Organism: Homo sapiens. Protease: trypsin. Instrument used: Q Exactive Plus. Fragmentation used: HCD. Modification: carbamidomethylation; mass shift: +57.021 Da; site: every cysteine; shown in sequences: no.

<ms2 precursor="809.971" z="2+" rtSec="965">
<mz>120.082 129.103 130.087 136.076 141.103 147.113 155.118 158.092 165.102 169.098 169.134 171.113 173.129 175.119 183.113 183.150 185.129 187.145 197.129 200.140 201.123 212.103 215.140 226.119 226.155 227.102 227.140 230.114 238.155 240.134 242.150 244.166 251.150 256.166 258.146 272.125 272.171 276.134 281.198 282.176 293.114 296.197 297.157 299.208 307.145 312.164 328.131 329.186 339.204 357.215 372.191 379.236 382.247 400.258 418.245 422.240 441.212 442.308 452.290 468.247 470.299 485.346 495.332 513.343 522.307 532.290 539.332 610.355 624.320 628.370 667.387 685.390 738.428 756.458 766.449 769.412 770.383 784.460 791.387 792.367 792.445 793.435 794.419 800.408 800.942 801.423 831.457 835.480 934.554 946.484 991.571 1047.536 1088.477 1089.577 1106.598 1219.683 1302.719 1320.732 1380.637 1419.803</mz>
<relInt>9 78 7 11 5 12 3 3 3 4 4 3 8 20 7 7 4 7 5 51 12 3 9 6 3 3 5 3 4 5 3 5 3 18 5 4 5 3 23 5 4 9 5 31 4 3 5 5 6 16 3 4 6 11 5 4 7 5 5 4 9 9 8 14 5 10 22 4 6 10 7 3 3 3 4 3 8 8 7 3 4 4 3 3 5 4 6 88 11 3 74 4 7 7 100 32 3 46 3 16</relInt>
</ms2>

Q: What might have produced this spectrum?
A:
#1 AKVTLN(+0.98)GVPAQPLGPR (prob. 99%)

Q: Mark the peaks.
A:
mz,ion
141.103,internal PA-CO
158.092,y1-NH3+
169.098,internal PA
169.134,internal VP-CO
171.113,internal LG
173.129,internal VT-CO
175.119,y1+
183.113,b2-NH3+
187.145,internal TL-CO
197.129,internal VP
200.140,b2+
201.123,internal VT
215.140,internal TL
226.119,internal QP
272.125,internal N(+0.98)GV
272.171,y2+
281.198,b3-H2O+
297.157,internal PAQ
299.208,b3+
312.164,y3-NH3+
339.204,internal QPL
382.247,b4-H2O+
400.258,b4+
418.245,y8++
485.346,a5+
495.332,b5-H2O+
513.343,b5+
522.307,y5-NH3+
532.290,b11-NH3++
539.332,y5+
628.370,b6+
667.387,y6+
685.390,b7+
738.428,y7+
766.449,b8-H2O+
784.460,b8+
835.480,y8+
934.554,y9+
991.571,y10+
1089.577,y11-NH3+
1106.598,y11+
1219.683,y12+
1302.719,y13-H2O+
1320.732,y13+
1419.803,y14+

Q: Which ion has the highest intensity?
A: The peak at m/z 1106.598 is the ion y11+, which here means the last 11 residues (NGVPAQPLGPR), charge 1+.

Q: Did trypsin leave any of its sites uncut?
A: Cleavage did not occur after K2; the total is 1.

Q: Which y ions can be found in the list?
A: y1, y2, y5, y6, y7, y8, y9, y10, y11, y12, y13 and y14.